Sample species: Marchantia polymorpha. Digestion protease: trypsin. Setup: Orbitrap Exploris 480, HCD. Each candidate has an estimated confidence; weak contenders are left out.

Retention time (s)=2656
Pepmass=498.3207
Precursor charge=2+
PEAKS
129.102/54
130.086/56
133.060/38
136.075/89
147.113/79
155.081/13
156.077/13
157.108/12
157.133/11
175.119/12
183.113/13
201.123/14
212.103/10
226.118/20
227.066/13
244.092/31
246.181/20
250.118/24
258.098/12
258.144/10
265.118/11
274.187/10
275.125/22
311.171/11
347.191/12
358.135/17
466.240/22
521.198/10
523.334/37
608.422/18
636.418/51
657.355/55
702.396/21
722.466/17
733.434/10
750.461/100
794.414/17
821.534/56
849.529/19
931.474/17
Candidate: RPVGLLNVK
Assignment confidence: 99%
Molecular formula: C45H82N14O11
Calculated monoisotopic mass: 994.6287 Da
Mass error: -1.9 ppm
Observed mass: 994.627 Da
Order not shown by the fragments: R1-L5
Ions assigned:
| m/z | ion |
|---|---|
| 147.113 | y_1 |
| 246.181 | y_2 |
| 523.334 | b_5 |
| 636.418 | b_6 |
| 750.461 | b_7 |
| 849.529 | b_8 |
| 129.102 | y_1-H2O |
| 130.086 | y_1-NH3 |
| 733.434 | b_7-NH3 |
| 608.422 | a_6 |
| 722.466 | a_7 |
| 821.534 | a_8 |